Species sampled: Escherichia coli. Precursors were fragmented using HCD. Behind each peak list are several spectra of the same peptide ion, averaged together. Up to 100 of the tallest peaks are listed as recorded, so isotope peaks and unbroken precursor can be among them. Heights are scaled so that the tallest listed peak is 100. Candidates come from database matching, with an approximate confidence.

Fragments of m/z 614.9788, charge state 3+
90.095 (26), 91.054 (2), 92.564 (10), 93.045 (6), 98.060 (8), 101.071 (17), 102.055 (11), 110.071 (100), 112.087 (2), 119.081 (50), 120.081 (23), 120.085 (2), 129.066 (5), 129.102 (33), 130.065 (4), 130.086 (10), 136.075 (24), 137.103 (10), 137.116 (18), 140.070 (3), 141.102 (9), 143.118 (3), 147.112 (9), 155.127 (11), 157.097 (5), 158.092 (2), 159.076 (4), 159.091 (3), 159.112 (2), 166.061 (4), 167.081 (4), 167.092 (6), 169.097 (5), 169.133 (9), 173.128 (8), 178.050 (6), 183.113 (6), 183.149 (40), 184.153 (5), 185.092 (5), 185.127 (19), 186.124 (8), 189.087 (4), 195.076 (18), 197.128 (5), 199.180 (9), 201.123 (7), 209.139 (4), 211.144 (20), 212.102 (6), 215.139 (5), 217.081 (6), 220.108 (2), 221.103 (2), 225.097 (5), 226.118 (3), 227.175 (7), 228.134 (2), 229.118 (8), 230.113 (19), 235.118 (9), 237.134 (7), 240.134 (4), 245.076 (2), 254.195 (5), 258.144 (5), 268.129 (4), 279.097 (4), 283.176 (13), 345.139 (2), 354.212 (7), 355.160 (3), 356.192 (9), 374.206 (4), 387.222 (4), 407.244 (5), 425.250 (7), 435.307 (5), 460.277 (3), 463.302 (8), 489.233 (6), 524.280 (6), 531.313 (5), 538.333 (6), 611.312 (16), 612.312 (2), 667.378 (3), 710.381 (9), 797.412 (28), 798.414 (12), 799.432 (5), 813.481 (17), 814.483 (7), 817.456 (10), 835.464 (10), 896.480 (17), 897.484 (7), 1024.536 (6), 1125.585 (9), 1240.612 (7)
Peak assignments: 185.127 is y_1 | 387.222 is y_3 | 524.280 is y_4 | 611.312 is y_5 | 710.381 is y_6 | 797.412 is y_7 | 896.480 is y_8 | 1024.536 is y_9 | 1125.585 is y_10 | 1240.612 is y_11 | 230.113 is b_2 | 212.102 is b_2-H2O | 345.139 is int(DTQ) | 374.206 is int(PLY) | 489.233 is int(PLYD) | 101.071 is immonium Q | 110.071 is immonium H | 136.075 is immonium Y | 612.312 is y_5+i | 798.414 is y_7+i | 897.484 is y_8+i
Match: TQPLYDTQVSVSHTTR(+10.01) [99%]
Mods: a heavy SILAC label on R16
Formula: C72[13C]6H125N19[15N]4O28
Calculated monoisotopic mass: 1841.9147 Da
Matched intensity: 33%
Protein match: Guanylate kinase (gmk, P60546)
Species: Escherichia coli
Residues whose order the peaks leave open: T1-Q2, P3-Y5